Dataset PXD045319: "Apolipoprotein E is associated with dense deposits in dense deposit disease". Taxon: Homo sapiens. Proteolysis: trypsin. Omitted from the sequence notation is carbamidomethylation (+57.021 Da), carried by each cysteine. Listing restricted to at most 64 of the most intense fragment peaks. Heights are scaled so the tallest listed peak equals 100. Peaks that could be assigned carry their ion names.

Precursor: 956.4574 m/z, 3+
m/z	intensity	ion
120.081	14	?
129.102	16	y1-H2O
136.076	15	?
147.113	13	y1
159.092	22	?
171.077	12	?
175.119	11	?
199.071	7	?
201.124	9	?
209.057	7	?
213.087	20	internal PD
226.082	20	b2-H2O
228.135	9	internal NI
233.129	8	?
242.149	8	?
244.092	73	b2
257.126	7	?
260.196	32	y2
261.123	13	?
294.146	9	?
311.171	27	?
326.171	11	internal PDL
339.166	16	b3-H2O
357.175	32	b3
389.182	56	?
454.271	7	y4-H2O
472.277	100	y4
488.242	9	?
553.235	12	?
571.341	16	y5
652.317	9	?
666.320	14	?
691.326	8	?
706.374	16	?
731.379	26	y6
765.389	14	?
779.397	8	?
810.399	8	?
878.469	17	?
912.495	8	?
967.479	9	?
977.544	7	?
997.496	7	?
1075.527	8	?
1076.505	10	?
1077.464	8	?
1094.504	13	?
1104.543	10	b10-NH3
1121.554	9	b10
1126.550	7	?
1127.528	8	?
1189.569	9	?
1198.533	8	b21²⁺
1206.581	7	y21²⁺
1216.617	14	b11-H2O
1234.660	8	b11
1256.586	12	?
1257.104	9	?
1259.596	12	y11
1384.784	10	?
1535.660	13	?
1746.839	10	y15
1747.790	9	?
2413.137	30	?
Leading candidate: ENIVSEQAHILVDCGEDNLCVPDLK, 90%
Modifications: only the fixed ones; Molecular formula: C120H195N33O44S2; Calculated monoisotopic mass: 2866.3477 Da; Backbone bonds with an ion: 11 of 24; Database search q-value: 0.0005; Neutral mass: 2866.350 Da